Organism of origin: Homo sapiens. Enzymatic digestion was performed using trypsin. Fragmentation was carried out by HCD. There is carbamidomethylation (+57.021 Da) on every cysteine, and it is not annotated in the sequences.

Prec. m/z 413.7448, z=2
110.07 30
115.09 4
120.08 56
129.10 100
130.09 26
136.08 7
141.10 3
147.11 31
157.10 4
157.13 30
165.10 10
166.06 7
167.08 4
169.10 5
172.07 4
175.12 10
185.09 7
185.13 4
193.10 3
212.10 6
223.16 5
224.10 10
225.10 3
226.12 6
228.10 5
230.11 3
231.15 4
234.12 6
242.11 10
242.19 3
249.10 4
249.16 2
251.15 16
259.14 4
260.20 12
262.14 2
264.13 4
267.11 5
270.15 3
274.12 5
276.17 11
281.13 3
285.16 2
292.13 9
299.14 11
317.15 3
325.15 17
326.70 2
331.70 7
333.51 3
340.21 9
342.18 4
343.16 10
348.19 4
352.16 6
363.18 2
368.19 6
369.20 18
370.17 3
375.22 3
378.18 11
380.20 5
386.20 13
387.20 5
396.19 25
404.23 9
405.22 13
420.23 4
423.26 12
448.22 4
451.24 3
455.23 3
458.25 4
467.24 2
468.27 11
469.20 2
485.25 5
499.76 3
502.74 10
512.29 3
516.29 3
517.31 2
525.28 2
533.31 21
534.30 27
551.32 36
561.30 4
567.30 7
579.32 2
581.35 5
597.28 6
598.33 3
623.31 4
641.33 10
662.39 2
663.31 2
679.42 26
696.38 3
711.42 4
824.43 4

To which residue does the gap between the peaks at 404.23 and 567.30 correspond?
For a gap of 163.07, the match is tyrosine (Y), with residue mass 163.06.

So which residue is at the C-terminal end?
K = lysine.

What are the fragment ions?
y(1) +K (147.11), y(2) +L (260.20), y(3) +Y (423.26), y(4) +Q (551.32), y(5) +K (679.42), y(5)²⁺ (340.21), b(2) +FK (276.17), b(3) +Q (404.23), b(4) +Y (567.30), y(1)-H2O (129.10), y(1)-NH3 (130.09), y(2)-H2O (242.19), y(4)-H2O (533.31), y(4)-NH3 (534.30), y(5)-NH3 (662.39), y(5)-NH3²⁺ (331.70), b(2)-NH3 (259.14), b(3)-NH3 (387.20), internal QYL (405.22), internal KQY (420.23), Imm-F (120.08), Imm-Y (136.08)

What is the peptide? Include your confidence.
FKQYLK
Confidence in the match: confident, 98%

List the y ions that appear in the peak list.
y1, y2, y3, y4 and y5.

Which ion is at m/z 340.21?
The signal at m/z 340.21 corresponds to y(5)²⁺, namely the last 5 residues (KQYLK), charge 2+.

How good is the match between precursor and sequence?
From the calculated m/z, 413.7447, an error of +0.2 ppm follows.

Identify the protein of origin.
SHC-transforming protein 4 (SHC4, Q6S5L8), residues 342 to 347.